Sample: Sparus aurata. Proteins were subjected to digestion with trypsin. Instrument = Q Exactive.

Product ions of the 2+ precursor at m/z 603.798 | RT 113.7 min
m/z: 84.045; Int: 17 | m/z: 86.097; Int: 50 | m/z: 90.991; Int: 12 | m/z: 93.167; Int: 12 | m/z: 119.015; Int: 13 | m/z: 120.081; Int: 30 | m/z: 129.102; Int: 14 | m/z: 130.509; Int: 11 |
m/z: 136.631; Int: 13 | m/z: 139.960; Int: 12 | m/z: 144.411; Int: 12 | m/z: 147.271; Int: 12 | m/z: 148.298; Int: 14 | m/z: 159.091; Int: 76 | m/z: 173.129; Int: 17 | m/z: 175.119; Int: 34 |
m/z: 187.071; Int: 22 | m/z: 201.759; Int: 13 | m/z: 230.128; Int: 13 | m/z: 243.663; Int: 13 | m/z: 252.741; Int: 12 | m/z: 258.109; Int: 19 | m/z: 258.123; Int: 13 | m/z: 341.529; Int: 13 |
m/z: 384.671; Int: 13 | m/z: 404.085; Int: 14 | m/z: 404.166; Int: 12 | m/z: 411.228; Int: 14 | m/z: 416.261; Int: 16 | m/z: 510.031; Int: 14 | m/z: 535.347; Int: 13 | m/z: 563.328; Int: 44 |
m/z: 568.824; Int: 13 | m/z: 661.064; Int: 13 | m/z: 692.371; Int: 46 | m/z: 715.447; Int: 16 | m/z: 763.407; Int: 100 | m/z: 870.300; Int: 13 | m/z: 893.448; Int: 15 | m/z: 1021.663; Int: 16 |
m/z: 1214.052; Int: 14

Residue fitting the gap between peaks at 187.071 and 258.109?
The separation is 71.038, consistent with alanine (A) at residue mass 71.037.

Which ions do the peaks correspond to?
  763.407 y6
  159.091 imm(W)
  86.097 imm(L/I)
  692.371 y5
  563.328 y4
  175.119 y1
  120.081 imm(F)
  187.071 b2
  258.109 b3
  84.045 imm(E-18)
  416.261 y3
  258.123 internal AW
  230.128 internal AW-28

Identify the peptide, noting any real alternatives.
ADAWAEFLQR
Confidence: secure, 99%
Other possibilities: -

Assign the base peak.
m/z 763.407 is y6: the last 6 residues (AEFLQR), charge 1+.